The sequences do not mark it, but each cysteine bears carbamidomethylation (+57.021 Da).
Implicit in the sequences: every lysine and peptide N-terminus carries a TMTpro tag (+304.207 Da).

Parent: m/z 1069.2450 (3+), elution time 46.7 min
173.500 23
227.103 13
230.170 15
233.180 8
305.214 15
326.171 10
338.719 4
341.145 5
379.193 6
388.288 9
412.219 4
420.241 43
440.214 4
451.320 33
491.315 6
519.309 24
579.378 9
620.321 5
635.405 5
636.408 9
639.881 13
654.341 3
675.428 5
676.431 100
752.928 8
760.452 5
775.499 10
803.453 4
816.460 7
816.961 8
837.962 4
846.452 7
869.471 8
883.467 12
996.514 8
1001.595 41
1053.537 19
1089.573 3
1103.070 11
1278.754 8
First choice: DVPTEKPETCPENVPEVPQK, 99%
Modified residues: only the fixed ones; Calculated mass: 3204.7158 Da; Precursor mass error: -0.8 ppm; Share of listed intensity explained: 77%; Bonds covered: 14 of 19; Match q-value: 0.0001; Precursor neutral mass: 3204.713 Da; Order taken from the database: P3-E5, P7-E8, P11-E12, P15-E16
Peaks accounted for: 676.43 y3 | 420.24 b1 | 1001.60 y6 | 451.32 y1 | 519.31 b2 | 1053.54 b13(2+) | 305.21 whole tag | 639.88 b6(2+) | 227.10 internal PE | 883.47 b10(2+) | 1103.07 b14(2+) | 775.50 y4 | 326.17 internal VPE | 579.38 y2 | 752.93 b8(2+) | 1278.75 b6 | 996.51 b12(2+) | 846.45 b5 | 491.32 a2 | 341.15 internal PEN | 760.45 internal PTEK | 440.21 internal PENV | 338.72 y3(2+) | 803.45 b9(2+)

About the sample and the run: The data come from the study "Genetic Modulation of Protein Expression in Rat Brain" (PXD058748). Organism of origin: Rattus norvegicus. The sample: material: whole brain. Cleaved with trypsin. Instrument = Orbitrap Fusion; fragmentation = HCD.